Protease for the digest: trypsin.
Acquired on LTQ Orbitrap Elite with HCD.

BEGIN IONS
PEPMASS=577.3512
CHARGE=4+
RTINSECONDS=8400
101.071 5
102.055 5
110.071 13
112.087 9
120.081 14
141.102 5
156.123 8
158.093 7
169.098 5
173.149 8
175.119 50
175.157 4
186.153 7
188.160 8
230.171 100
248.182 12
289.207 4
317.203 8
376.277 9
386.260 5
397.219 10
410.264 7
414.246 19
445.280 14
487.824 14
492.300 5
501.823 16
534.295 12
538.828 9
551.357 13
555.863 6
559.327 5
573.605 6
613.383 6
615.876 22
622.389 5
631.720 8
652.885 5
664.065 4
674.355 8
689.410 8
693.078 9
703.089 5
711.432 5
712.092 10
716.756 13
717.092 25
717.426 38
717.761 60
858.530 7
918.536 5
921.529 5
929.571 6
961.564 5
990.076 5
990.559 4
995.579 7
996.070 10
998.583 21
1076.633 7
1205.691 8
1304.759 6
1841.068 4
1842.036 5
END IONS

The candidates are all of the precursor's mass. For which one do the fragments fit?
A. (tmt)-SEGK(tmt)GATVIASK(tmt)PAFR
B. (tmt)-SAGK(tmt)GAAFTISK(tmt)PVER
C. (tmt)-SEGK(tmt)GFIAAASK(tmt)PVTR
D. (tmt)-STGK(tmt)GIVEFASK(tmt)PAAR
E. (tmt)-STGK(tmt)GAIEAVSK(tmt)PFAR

D. Match counts for b and y ions: 5 for A, 5 for B, 5 for C, 21 for D and 7 for E.

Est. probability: 99%
Fragment annotation: 175.119 (y1) | 414.246 (y4) | 386.260 (y5^2) | 858.530 (y6) | 929.571 (y7) | 1076.633 (y8) | 538.828 (y8^2) | 1205.691 (y9) | 1304.759 (y10) | 652.885 (y10^2) | 492.300 (y12^3) | 995.579 (y15^2) | 317.203 (b1) | 445.280 (b5^2) | 501.823 (b6^2) | 551.357 (b7^2) | 615.876 (b8^2) | 689.410 (b9^2) | 631.720 (b12^3) | 664.065 (b13^3) | 711.432 (b15^3) | 158.093 (y1-NH3) | 397.219 (y4-NH3) | 289.207 (a1) | 102.055 (Imm-E) | 112.087 (Imm-R-NH3) | 120.081 (Imm-F) | 230.171 (intact tag)